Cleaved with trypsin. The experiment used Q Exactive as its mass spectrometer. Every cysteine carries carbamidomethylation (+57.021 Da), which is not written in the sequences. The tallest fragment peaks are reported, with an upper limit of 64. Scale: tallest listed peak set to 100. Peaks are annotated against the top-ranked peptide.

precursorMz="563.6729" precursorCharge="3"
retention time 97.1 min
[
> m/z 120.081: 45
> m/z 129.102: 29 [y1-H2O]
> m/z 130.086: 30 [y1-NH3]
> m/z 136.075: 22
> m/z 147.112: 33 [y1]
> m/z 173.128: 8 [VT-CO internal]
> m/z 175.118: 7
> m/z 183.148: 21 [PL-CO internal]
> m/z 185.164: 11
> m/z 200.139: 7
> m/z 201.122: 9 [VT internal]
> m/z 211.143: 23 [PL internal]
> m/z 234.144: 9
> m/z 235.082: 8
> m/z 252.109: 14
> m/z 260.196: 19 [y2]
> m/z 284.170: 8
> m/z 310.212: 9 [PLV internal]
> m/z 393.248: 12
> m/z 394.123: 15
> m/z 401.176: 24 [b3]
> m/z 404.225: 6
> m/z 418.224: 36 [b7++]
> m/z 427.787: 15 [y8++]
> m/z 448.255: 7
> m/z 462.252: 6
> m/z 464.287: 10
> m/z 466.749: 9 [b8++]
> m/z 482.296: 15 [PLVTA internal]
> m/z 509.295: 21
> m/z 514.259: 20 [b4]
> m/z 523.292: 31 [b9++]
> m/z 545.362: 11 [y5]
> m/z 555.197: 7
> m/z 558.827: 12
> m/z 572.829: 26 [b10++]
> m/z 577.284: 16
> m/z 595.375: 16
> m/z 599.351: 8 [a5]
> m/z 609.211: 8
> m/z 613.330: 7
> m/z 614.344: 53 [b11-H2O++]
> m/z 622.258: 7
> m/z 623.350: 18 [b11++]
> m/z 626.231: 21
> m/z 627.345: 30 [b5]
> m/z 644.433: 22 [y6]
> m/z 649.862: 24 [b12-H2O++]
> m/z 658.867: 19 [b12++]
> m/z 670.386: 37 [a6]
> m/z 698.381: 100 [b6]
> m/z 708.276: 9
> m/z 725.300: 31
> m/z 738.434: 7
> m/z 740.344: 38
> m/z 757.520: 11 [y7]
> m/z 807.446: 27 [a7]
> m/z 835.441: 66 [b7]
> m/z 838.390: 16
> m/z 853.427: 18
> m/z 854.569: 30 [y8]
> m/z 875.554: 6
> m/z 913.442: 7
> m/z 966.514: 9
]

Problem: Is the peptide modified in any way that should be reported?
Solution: No, nothing to report.

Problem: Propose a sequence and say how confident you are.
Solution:
  REDLLAHPLVTALLK, probability 0.99
Another precursor seems to contribute: DNGMHAVIIYDDLSK (3+), giving 234.144 (y2), 462.252 (y4), 555.197 (b5), 577.284 (y5), 626.231 (b6), 725.300 (b7), 740.344 (y6), 838.390 (b8), 853.427 (y7), 966.514 (y8)